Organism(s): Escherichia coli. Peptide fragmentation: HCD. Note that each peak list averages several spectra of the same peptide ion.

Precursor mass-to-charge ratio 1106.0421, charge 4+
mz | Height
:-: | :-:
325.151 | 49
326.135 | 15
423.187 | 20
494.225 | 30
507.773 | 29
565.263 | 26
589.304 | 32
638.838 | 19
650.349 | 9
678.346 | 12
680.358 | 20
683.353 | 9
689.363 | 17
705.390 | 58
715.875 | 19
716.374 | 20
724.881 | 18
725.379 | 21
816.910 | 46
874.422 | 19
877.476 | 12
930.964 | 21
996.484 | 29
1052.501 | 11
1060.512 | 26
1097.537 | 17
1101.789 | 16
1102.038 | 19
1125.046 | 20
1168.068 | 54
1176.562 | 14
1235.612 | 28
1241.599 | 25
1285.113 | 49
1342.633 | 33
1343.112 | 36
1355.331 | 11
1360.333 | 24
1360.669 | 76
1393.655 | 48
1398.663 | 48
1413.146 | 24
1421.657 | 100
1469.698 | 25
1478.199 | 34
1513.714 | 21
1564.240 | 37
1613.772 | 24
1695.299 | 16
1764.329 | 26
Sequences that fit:
  QVDPAALTVHYVTALGTDSFSQQMLDAWRGENVDTSLTQR (confidence 90%)
Molecular formula: C191H298N54O65S | Share of listed intensity explained: 82% | Backbone bonds with an ion: 18 of 39 | Residues whose order the peaks leave open: Q1-V2, P4-H10, G16-T17, S21-Q22, A27-D34, T35-R40
Assigned peaks: 325.151 [b3-H2O+]; 326.135 [b3-NH3+]; 423.187 [b4-NH3+]; 494.225 [b5-NH3+]; 507.773 [b10-H2O++]; 565.263 [b6-NH3+]; 589.304 [b11-H2O++]; 638.838 [b12-H2O++]; 678.346 [b7-NH3+]; 689.363 [b13-H2O++]; 705.390 [y6+]; 724.881 [b14-H2O++]; 725.379 [b14-NH3++]; 816.910 [y14++]; 874.422 [y15++]; 877.476 [b9-H2O+]; 930.964 [y16++]; 996.484 [y17++]; 1060.512 [y18++]; 1101.789 [precursor-NH3++++]; 1102.038 [precursor-NH3++++ isotope]; 1168.068 [y20++]; 1241.599 [y21++]; 1285.113 [y22++]; 1342.633 [y23++]; 1343.112 [y23++ isotope]; 1360.333 [y37+++]; 1360.669 [y37+++ isotope]; 1398.663 [y38+++]; 1413.146 [y25-NH3++]; 1421.657 [y25++]; 1469.698 [y26-NH3++]; 1478.199 [y26++]; 1513.714 [y27++]; 1564.240 [y28++]; 1613.772 [y29++]; 1695.299 [y30++]